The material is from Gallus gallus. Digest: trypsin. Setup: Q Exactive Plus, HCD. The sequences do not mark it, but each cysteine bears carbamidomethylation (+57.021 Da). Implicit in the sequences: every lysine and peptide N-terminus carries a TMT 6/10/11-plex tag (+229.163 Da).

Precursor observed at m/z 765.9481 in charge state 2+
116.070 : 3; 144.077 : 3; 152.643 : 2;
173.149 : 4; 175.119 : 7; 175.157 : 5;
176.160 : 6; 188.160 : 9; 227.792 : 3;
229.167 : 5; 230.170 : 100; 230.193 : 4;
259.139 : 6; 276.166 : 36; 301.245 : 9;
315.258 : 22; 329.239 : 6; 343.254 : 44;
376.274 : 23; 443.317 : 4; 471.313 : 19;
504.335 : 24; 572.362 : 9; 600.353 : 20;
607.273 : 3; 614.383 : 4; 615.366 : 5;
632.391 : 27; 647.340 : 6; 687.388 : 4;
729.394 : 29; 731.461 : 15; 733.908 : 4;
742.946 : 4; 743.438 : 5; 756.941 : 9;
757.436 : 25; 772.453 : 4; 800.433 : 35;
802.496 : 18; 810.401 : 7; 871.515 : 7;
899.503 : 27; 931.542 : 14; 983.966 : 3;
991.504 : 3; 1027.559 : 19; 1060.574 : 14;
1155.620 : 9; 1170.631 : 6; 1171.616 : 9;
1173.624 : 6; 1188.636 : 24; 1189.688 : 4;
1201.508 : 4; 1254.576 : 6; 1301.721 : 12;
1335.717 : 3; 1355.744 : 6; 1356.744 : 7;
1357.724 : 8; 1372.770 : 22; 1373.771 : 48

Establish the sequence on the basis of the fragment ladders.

The uncharged mass of the precursor at m/z 765.9481 (2+) is 1529.882 Da.

Series: y; read from: C-terminus; start: water plus a proton (19.018):
y1 376.274: +357.256 = K(+229.16)
y2 504.335: +128.061 = Q
y3 632.391: +128.056 = Q
y4 731.461: +99.070 = V
y5 802.496: +71.035 = A
y6 931.542: +129.046 = E
y7 1060.574: +129.032 = E
y8 1188.636: +128.062 = Q
Last y ion to MH+: 342.25 = L/I with the terminal +229.16

For the b series, read from the N-terminus and start from a proton (1.007):
b1 343.254: +342.247 = L/I with the terminal +229.16
b2 471.313: +128.059 = Q
b3 600.353: +129.040 = E
b4 729.394: +129.041 = E
b5 800.433: +71.039 = A
b6 899.503: +99.070 = V
b7 1027.559: +128.056 = Q
b8 1155.620: +128.061 = Q
From the last b ion to the whole peptide (MH+ - H2O): 357.26 = K(+229.16)

Peptide match LQEEAVQQK; calc. mass 1529.882 Da. Telling L from I takes more than these masses.

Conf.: near certain, 99%
Fragment assignments: 376.274 = y1, 504.335 = y2, 632.391 = y3, 731.461 = y4, 802.496 = y5, 931.542 = y6, 1060.574 = y7, 1188.636 = y8, 343.254 = b1, 471.313 = b2, 600.353 = b3, 729.394 = b4, 800.433 = b5, 899.503 = b6, 1027.559 = b7, 1155.620 = b8, 614.383 = y3-H2O, 615.366 = y3-NH3, 1170.631 = y8-H2O, 1171.616 = y8-NH3, 315.258 = a1, 443.317 = a2, 572.362 = a3, 756.941 = prec-H2O^2+, 757.436 = prec-NH3^2+, 230.170 = intact tag